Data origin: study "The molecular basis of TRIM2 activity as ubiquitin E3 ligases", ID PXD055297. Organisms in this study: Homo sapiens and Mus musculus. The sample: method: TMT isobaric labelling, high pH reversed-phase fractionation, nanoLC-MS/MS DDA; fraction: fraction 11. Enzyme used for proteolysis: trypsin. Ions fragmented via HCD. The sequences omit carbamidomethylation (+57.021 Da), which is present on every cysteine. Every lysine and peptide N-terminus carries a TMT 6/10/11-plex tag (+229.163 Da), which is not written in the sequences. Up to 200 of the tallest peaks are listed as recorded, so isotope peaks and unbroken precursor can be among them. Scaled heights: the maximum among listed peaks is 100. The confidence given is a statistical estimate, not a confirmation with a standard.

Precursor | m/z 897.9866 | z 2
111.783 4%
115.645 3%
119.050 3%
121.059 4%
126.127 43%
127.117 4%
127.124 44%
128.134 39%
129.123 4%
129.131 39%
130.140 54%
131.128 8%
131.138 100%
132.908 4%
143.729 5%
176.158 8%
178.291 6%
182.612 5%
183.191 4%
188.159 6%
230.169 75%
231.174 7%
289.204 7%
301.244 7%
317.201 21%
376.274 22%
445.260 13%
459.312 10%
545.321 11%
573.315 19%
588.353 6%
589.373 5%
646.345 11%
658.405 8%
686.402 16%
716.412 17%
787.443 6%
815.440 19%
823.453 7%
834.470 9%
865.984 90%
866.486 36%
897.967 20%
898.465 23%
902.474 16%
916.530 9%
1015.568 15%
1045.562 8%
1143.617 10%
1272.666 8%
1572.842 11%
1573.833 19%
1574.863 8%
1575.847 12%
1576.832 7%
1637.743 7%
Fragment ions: 131.138 = reporter | 865.984 = p-CH4SO^2 | 230.169 = cleaved tag | 130.140 = reporter | 127.124 = reporter | 126.127 = reporter | 128.134 = reporter | 129.131 = reporter | 866.486 = p-CH4SO^2 iso1 | 376.274 = y(1) | 317.201 = b(1) | 573.315 = b(3) | 815.440 = b(5) | 716.412 = y(4)-CH4SO | 902.474 = b(6) | 686.402 = b(4) | 1015.568 = b(7) | 445.260 = b(2) | 545.321 = a(3) | 1143.617 = b(8) | 459.312 = y(2)-CH4SO | 916.530 = y(6)-CH4SO | 658.405 = a(4) | 1272.666 = b(9) | 231.174 = cleaved tag iso1 | 289.204 = a(1) | 588.353 = y(3)-CH4SO
Proposed sequence: SQQLESLQEM[+15.9949]K
ID confidence: 0.99
Theoretical neutral mass: 1793.9599 Da
Precursor error: -0.7 ppm
Matched intensity: 77%
Backbone bonds with an ion: 10 of 10
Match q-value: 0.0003
Organism: Mus musculus
Precursor neutral mass: 1793.959 Da
Stretches of unproven order: none